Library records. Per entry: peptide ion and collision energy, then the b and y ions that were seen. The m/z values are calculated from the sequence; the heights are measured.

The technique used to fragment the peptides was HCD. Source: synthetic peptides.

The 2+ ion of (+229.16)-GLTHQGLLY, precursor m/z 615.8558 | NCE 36
182.081 ... 1 [y_1]
287.192 ... 1 [b_1]
295.165 ... 2 [y_2]
319.695 ... 9 [b_4^2+]
383.724 ... 31 [b_5^2+]
400.276 ... 4 [b_2]
412.235 ... 100 [b_6^2+]
468.777 ... 15 [b_7^2+]
501.323 ... 20 [b_3]
525.319 ... 3 [b_8^2+]
638.382 ... 26 [b_4]
766.441 ... 2 [b_5]
823.462 ... 4 [b_6]
936.546 ... 1 [b_7]

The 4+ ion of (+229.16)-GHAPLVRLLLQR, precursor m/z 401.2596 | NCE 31
175.119 ... 10 [y_1]
212.629 ... 50 [b_2^2+]
248.147 ... 5 [b_3^2+]
287.192 ... 10 [b_1]
296.674 ... 1 [b_4^2+]
303.178 ... 3 [y_2]
369.917 ... 23 [y_9^3+]
396.259 ... 15 [b_9^3+]
399.769 ... 2 [y_6^2+]
416.262 ... 4 [y_3]
424.251 ... 60 [b_2]
449.303 ... 20 [y_7^2+]
495.288 ... 14 [b_3]
505.845 ... 38 [y_8^2+]
529.346 ... 3 [y_4]
537.343 ... 1 [b_8^2+]
554.372 ... 100 [y_9^2+]
589.890 ... 10 [y_10^2+]
642.430 ... 4 [y_5]

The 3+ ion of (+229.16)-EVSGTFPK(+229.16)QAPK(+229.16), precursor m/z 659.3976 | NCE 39
359.213 ... 65 [b_1]
376.276 ... 32 [y_1]
458.281 ... 21 [b_2]
473.328 ... 100 [y_2]
544.366 ... 28 [y_3]
545.313 ... 11 [b_3]
563.871 ... 58 [y_6^2+]
602.335 ... 14 [b_4]
637.405 ... 14 [y_7^2+]
652.884 ... 23 [b_8^2+]
672.424 ... 17 [y_4]
687.929 ... 2 [y_8^2+]
703.382 ... 38 [b_5]
716.440 ... 11 [y_9^2+]
716.914 ... 32 [b_9^2+]
752.432 ... 19 [b_10^2+]
759.956 ... 14 [y_10^2+]
809.490 ... 16 [y_11^2+]
850.451 ... 27 [b_6]
1126.735 ... 9 [y_6]

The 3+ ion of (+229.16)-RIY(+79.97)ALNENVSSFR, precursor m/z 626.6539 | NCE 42
175.119 ... 70 [y_1]
193.639 ... 36 [b_1^2+]
250.181 ... 22 [b_2^2+]
322.187 ... 16 [y_2]
371.696 ... 100 [b_3^2+]
386.271 ... 20 [b_1]
407.215 ... 56 [b_4^2+]
409.219 ... 26 [y_3]
463.757 ... 29 [b_5^2+]
496.251 ... 86 [y_4]
499.355 ... 5 [b_2]
520.778 ... 74 [b_6^2+]
585.299 ... 34 [b_7^2+]
595.320 ... 34 [y_5]
642.321 ... 25 [b_8^2+]
691.855 ... 2 [b_9^2+]
709.363 ... 33 [y_6]
742.385 ... 6 [b_3]
813.422 ... 19 [b_4]
838.405 ... 18 [y_7]
852.421 ... 2 [b_12^2+]
926.506 ... 8 [b_5]
952.448 ... 15 [y_8]
1040.549 ... 8 [b_6]
1065.532 ... 3 [y_9]
1136.569 ... 2 [y_10]
1169.592 ... 3 [b_7]
1283.635 ... 2 [b_8]

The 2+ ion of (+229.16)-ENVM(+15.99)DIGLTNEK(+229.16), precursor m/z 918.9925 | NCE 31
376.276 ... 67 [y_1]
473.256 ... 50 [b_2]
505.318 ... 17 [y_2]
572.324 ... 33 [b_3]
619.361 ... 25 [y_3]
719.360 ... 8 [b_4]
720.409 ... 42 [y_4]
834.386 ... 58 [b_5]
890.514 ... 75 [y_6]
947.471 ... 17 [b_6]
1003.599 ... 100 [y_7]
1117.576 ... 17 [b_8]
1118.625 ... 33 [y_8]
1461.709 ... 8 [b_11]

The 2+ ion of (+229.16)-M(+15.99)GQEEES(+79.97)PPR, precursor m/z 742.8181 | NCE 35
175.119 ... 20 [y_1]
272.172 ... 4 [y_2]
369.224 ... 100 [y_3]
377.206 ... 4 [b_1]
562.286 ... 2 [b_3]
691.328 ... 5 [b_4]
820.371 ... 6 [b_5]
949.413 ... 2 [b_6]

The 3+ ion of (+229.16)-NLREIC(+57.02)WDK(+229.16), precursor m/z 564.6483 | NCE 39
307.203 ... 19 [b_3^2+]
344.213 ... 18 [b_1]
371.724 ... 23 [b_4^2+]
376.276 ... 100 [y_1]
419.210 ... 5 [y_4^2+]
428.266 ... 5 [b_5^2+]
457.297 ... 20 [b_2]
491.303 ... 63 [y_2]
508.281 ... 14 [b_6^2+]
601.321 ... 6 [b_7^2+]
618.324 ... 3 [y_7^2+]
658.835 ... 65 [b_8^2+]
674.866 ... 8 [y_8^2+]
677.382 ... 43 [y_3]
742.441 ... 3 [b_4]
837.413 ... 30 [y_4]
855.525 ... 3 [b_5]
950.497 ... 7 [y_5]
1015.556 ... 2 [b_6]
1079.539 ... 5 [y_6]
1201.635 ... 1 [b_7]
1316.662 ... 4 [b_8]

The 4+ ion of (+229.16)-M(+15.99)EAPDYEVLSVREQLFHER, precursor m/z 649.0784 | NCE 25
175.119 ... 2 [y_1]
441.220 ... 3 [y_3]
471.925 ... 3 [y_11^3+]
504.948 ... 12 [y_12^3+]
506.248 ... 13 [b_2]
547.962 ... 3 [y_13^3+]
557.791 ... 3 [y_8^2+]
577.285 ... 42 [b_3]
588.289 ... 3 [y_4]
602.316 ... 8 [y_14^3+]
607.325 ... 12 [y_9^2+]
650.841 ... 62 [y_10^2+]
673.009 ... 22 [y_16^3+]
707.383 ... 100 [y_11^2+]
756.918 ... 67 [y_12^2+]
789.365 ... 38 [b_5]
821.439 ... 33 [y_13^2+]
902.971 ... 12 [y_14^2+]
946.967 ... 2 [b_14^2+]
952.428 ... 15 [b_6]
960.484 ... 8 [y_15^2+]
1003.509 ... 2 [b_15^2+]
1009.010 ... 18 [y_16^2+]
1081.471 ... 28 [b_7]
1180.539 ... 5 [b_8]

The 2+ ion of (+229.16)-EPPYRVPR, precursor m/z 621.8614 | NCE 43
175.119 ... 21 [y_1]
272.172 ... 24 [y_2]
359.213 ... 100 [b_1]
371.240 ... 8 [y_3]
394.232 ... 6 [y_6^2+]
436.745 ... 23 [b_5^2+]
442.759 ... 57 [y_7^2+]
456.266 ... 24 [b_2]
486.279 ... 4 [b_6^2+]
527.341 ... 2 [y_4]
553.318 ... 9 [b_3]
716.382 ... 11 [b_4]
787.457 ... 6 [y_6]
872.483 ... 4 [b_5]
884.510 ... 30 [y_7]

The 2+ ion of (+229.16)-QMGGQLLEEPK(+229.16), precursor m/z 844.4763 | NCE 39
358.229 ... 54 [b_1]
376.276 ... 17 [y_1]
473.328 ... 100 [y_2]
489.269 ... 17 [b_2]
546.291 ... 9 [b_3]
602.371 ... 11 [y_3]
603.312 ... 11 [b_4]
731.371 ... 38 [b_5]
957.539 ... 14 [b_7]
1086.582 ... 13 [b_8]
1142.662 ... 1 [y_8]
1199.683 ... 2 [y_9]
1215.624 ... 8 [b_9]
1330.724 ... 2 [y_10]

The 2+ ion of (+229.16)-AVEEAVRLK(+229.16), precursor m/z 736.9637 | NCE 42
301.207 ... 100 [b_1]
376.276 ... 95 [y_1]
400.276 ... 44 [b_2]
408.287 ... 11 [y_5^2+]
472.808 ... 20 [y_6^2+]
489.360 ... 41 [y_2]
492.787 ... 19 [b_7^2+]
529.318 ... 48 [b_3]
549.329 ... 4 [b_8^2+]
586.864 ... 5 [y_8^2+]
645.461 ... 13 [y_3]
658.361 ... 47 [b_4]
729.398 ... 45 [b_5]
744.529 ... 6 [y_4]
815.566 ... 26 [y_5]
828.466 ... 29 [b_6]
944.609 ... 23 [y_6]
984.568 ... 11 [b_7]
1073.652 ... 24 [y_7]
1172.720 ... 20 [y_8]

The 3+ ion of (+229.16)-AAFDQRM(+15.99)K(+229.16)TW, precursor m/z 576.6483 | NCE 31
301.207 ... 2 [b_1]
306.145 ... 1 [y_2]
372.244 ... 3 [b_2]
459.753 ... 2 [b_6^2+]
519.313 ... 4 [b_3]
547.803 ... 67 [y_6^2+]
634.340 ... 100 [b_4]
663.403 ... 3 [y_3]
762.398 ... 1 [b_5]
810.438 ... 1 [y_4]